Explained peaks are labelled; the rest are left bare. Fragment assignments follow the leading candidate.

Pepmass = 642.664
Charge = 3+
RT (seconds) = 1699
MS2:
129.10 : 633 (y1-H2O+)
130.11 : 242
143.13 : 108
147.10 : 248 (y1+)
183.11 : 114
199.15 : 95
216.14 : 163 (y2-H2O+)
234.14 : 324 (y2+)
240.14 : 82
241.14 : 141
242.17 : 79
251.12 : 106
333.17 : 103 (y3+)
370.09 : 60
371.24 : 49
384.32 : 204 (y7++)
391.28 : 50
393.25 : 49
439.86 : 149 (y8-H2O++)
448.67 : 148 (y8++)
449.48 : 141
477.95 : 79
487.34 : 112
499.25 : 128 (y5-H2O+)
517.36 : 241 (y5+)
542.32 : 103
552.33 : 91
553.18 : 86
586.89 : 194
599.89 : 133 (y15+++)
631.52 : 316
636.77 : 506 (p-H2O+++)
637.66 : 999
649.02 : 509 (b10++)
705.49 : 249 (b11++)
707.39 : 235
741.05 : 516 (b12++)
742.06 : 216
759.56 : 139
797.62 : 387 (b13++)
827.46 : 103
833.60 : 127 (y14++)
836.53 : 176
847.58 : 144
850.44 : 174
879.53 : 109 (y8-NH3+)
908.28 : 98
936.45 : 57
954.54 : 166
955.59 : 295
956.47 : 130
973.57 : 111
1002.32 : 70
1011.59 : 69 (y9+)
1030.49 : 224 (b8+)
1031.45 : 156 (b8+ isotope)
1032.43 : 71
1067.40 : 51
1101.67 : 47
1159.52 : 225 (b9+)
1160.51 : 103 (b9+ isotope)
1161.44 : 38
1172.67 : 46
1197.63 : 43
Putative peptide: EMQRQELDEHIAIVSK - confident
Mods: none; Elemental formula: C81H136N24O28S; Calculated mass: 1924.9677 Da; Matched intensity: 50%; Cleavages seen: 11 of 15; Protein: Probable helicase senataxin (Setx, A2AKX3); Location: 2082-2097; Measured neutral mass: 1924.970 Da; Order not fixed by the main ion series: Q3-L7

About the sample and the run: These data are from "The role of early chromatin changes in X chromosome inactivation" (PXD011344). Biological source: Mus musculus. Experimental condition: strain: TX1072 female embryonic stem cell line or derived clone; material: embryonic stem cell nuclear extract; extract: anti-FLAG immunoprecipitation, on-bead digest. Digested with trypsin. Mass spectrometer Orbitrap Fusion, fragmentation HCD. The fragment scans are low resolution (about ±0.5 m/z).